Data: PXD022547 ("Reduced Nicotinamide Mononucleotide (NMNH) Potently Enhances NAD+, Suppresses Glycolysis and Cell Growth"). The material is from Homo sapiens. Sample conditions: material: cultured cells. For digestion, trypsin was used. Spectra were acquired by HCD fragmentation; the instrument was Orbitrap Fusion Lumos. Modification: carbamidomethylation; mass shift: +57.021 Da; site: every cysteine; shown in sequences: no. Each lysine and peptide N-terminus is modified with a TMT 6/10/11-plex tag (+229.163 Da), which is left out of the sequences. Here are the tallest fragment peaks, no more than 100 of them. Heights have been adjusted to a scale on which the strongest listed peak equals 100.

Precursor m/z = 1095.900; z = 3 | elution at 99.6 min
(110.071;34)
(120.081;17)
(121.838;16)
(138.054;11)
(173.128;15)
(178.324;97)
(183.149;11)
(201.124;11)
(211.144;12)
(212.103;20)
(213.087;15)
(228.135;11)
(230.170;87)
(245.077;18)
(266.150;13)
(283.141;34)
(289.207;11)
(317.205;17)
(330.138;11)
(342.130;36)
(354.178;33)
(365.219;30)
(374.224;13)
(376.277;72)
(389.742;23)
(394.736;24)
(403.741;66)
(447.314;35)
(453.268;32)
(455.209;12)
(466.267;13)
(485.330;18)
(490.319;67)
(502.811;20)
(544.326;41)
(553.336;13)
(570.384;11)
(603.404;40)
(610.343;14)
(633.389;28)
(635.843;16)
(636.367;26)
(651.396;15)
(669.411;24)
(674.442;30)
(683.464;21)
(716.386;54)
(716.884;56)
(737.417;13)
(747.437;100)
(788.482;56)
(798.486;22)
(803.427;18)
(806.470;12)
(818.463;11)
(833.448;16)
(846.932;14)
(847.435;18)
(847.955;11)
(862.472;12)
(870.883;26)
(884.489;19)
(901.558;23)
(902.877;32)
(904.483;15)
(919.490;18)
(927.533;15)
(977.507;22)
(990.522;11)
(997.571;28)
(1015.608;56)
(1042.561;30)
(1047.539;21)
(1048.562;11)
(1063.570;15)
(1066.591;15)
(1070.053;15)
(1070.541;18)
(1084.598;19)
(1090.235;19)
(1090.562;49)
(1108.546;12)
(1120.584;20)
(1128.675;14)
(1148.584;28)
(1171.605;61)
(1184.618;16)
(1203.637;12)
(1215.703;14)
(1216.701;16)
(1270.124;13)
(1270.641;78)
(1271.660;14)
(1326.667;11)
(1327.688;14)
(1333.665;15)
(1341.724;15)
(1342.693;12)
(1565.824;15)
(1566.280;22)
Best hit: SGPFGQLFRPDNFIFGQTGAGN(deam)NWAK (99%)
Mods: deamidation on N22 | Chemical formula: C146[13C]8H223N37[15N]2O41 | Calculated mass: 3284.6773 Da | Intensity explained: 32% | Protein match: Tubulin beta-6 chain (TUBB6, Q9BUF5) | Position in protein: 78-103 | Taxon: Homo sapiens | Observed mass: 3284.678 Da
Peak annotations: 376.277 -> y1; 447.314 -> y2; 633.389 -> y3; 747.437 -> y4; 862.472 -> y5; 919.490 -> y6; 990.522 -> y7; 1047.539 -> y8; 1148.584 -> y9; 1333.665 -> y11; 317.205 -> b1; 374.224 -> b2; 803.427 -> b6; 1063.570 -> b8; 610.343 -> b9(2+); 716.386 -> b11(2+); 846.932 -> b13(2+); 1270.124 -> b22(2+); 453.268 -> b3-18; 1203.637 -> b21-18(2+); 289.207 -> a1; 1090.235 -> precursor-17(3+); 120.081 -> imm. F; 230.170 -> intact tag; 716.884 -> b11(2+)+i; 847.435 -> b13(2+)+i; 1090.562 -> precursor-17(3+)+i